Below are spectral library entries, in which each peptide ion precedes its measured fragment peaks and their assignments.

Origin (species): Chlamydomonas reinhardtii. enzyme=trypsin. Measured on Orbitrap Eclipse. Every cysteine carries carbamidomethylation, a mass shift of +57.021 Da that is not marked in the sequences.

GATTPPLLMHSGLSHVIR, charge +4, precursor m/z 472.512
519.630,100% <y14³⁺>
487.278,53% <y13³⁺>
181.516,46%
730.414,38% <y13²⁺>
868.499,28% <y8>
503.283,28% <y9²⁺>
468.260,26% <precursor-NH3⁴⁺>
185.092,24%
313.150,24% <b4-H2O>
463.758,20%
611.362,20% <y5>
468.010,19% <precursor-H2O⁴⁺>
781.468,19% <y7>
387.272,18% <y3>
463.507,18%
390.225,17%
389.974,16%
285.156,15%
431.744,14%
779.441,14% <y14²⁺ M+1>
568.803,14% <y10²⁺>
157.097,14%
1005.559,13% <y9>
625.848,12% <y11²⁺ M+1>
288.203,12% <y2>
524.330,12% <y4>
574.988,11%
335.857,10% <y9³⁺>
625.345,10% <y11²⁺>
324.228,10% <internal PLL>
183.149,10% <internal PL-CO>
552.322,10% <internal PPLLM>
778.940,9% <y14²⁺>
682.389,9% <y12²⁺ M+1>
553.312,9% <y15³⁺>
481.608,9%
175.119,9% <y1>
525.295,8%
459.004,8%
434.754,8% <y8²⁺>
425.239,8%
457.500,8%
306.185,7% <y5²⁺>
171.113,7% <internal GL>
513.625,7%
211.144,7% <internal PL>
175.108,7%
262.668,7% <y4²⁺>
421.281,7% <internal PPLL>
424.988,6%
514.294,6%
345.193,6%
454.256,6%
295.140,6%
268.130,6%
681.887,6% <y12²⁺>
230.113,6% <b3>
308.197,5% <internal PPL>
494.779,5%
302.098,5%
269.107,5% <internal MH>
236.139,5%
542.247,5%
685.905,5%
Probability correct: 99%

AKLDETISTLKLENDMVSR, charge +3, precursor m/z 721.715
982.503,100% <y17²⁺>
963.456,45% <y8>
181.517,41%
925.961,41% <y16²⁺>
200.139,34% <b2>
698.370,20% <y18³⁺ M+1>
850.371,19% <y7>
1091.549,18% <y9>
1392.714,18% <y12>
716.043,17% <precursor-NH3³⁺>
868.448,16% <y15²⁺>
1204.633,15% <y10>
698.037,13% <y18³⁺>
492.260,12% <y4>
313.223,11% <b3>
459.209,11% <internal LDET>
697.359,11% <y12²⁺ M+1>
803.927,11% <y14²⁺>
696.862,11% <y12²⁺>
715.713,10% <precursor-H2O³⁺>
262.151,10% <y2>
950.039,10%
753.904,8% <y13²⁺ M+1>
270.181,7%
978.970,7%
546.279,7% <y9²⁺>
175.119,7% <y1>
602.821,7% <y10²⁺>
607.286,6% <y5>
205.064,6%
753.405,6% <y13²⁺>
1072.588,6% <b10>
1114.632,6%
441.198,6%
938.437,6%
183.113,6% <b2-NH3>
959.504,5% <b9>
973.497,5% <y17-H2O²⁺>
859.943,5%
771.426,5% <b7>
1631.754,5%
571.513,5%
941.496,5% <b9-H2O>
557.293,5% <b5>
701.698,5%
1001.554,5%
930.941,5%
358.160,5% <internal LDE>
1101.111,4%
658.341,4% <b6>
306.132,4%
229.118,4% <internal LD>
1028.576,4%
188.037,4%
380.800,4%
249.002,4%
778.927,4% <b14²⁺>
304.133,4%
543.682,4%
201.123,4% <internal IS>
1338.937,4%
589.147,4%
828.481,4%
365.685,4%
Probability correct: 99%

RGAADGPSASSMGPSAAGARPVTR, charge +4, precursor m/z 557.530
570.318,100% <y12²⁺>
541.807,49% <y11²⁺>
635.838,40% <y13²⁺>
679.354,36% <y14²⁺>
722.870,29% <y15²⁺>
528.253,25% <b6>
383.185,20% <b9-H2O²⁺>
694.327,19% <b8-H2O>
712.337,16% <b8>
783.374,14% <b9>
704.859,12%
347.667,12% <b8-H2O²⁺>
181.515,12%
553.028,12% <precursor-H2O⁴⁺>
471.231,11% <b5>
957.437,10% <b11>
548.526,10%
939.427,10% <b11-H2O>
548.776,9%
553.278,9% <precursor-NH3⁴⁺>
470.218,9% <b11-H2O²⁺>
461.212,8%
758.387,7% <y16²⁺>
338.661,6%
801.904,6% <y17²⁺>
852.395,5% <b10-H2O>
426.701,5% <b10-H2O²⁺>
739.422,5% <y7-NH3>
713.865,5% <y15-H2O²⁺>
361.874,5%
493.280,4% <y10²⁺>
544.273,4%
684.343,4% <a8>
356.672,4% <b8²⁺>
472.288,4% <y4>
380.548,4% <y12³⁺>
175.119,4% <y1>
449.764,4% <y9²⁺>
740.379,3%
870.405,3% <b10>
224.103,3%
369.189,3%
810.457,3% <y8-NH3>
313.156,3% <b7²⁺>
516.241,3%
792.900,3% <y17-H2O²⁺>
290.154,3%
783.894,3%
567.290,3% <y18³⁺>
504.922,3%
573.336,3%
418.198,3%
417.696,3%
755.379,3% <a9>
361.540,3% <y11³⁺>
544.525,3%
356.204,3% <b4>
181.520,3%
392.191,2% <b9²⁺>
562.304,2%
435.707,2% <b10²⁺>
456.221,2%
561.813,2%
929.445,2% <a11>
Probability correct: 99%